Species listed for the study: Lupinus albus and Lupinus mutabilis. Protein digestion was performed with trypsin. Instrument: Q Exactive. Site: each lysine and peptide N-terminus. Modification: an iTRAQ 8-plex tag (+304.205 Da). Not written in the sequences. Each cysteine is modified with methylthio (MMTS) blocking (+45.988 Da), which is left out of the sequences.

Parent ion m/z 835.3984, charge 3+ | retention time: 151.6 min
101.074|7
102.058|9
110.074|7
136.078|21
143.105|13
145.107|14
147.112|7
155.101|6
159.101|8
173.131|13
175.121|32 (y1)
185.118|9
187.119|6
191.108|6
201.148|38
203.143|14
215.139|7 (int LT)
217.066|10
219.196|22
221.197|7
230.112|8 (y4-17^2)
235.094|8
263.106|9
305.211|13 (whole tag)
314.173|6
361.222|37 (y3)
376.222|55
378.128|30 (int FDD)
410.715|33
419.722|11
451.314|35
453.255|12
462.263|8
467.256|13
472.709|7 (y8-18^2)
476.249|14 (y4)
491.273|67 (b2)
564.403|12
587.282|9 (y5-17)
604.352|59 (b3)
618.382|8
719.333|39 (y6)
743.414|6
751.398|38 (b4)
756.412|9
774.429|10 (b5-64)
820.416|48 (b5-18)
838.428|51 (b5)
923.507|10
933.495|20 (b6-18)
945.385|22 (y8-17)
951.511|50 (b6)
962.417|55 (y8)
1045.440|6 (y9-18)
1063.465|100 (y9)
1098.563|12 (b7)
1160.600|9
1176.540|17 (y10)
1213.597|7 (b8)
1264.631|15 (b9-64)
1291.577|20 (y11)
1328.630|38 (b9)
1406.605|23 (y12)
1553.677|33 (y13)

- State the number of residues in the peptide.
  Peptide length = 19 residues.

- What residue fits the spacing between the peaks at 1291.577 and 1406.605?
  Measured gap 115.028 versus residue mass 115.027: a match to aspartate (D).

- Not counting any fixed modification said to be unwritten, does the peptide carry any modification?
  Yes. Modification(s): oxidation on M4.

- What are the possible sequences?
    ADIM(ox)SIFDDLTQDDQDSVR, very high

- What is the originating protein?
  Phosphatase PP2A regulatory subunit A/Splicing factor 3B subunit 1-like HEAT repeat domain-containing protein (Lalb_Chr06g0166161, A0A6A4QCQ9, Lupinus albus), residues 199 to 217; number of other genes with the same peptide: 1.

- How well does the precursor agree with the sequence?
  The calculated value is m/z 835.3970, and the resulting error is +1.7 ppm.

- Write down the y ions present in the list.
  y1, y3, y4, y6, y8, y9, y10, y11, y12 and y13.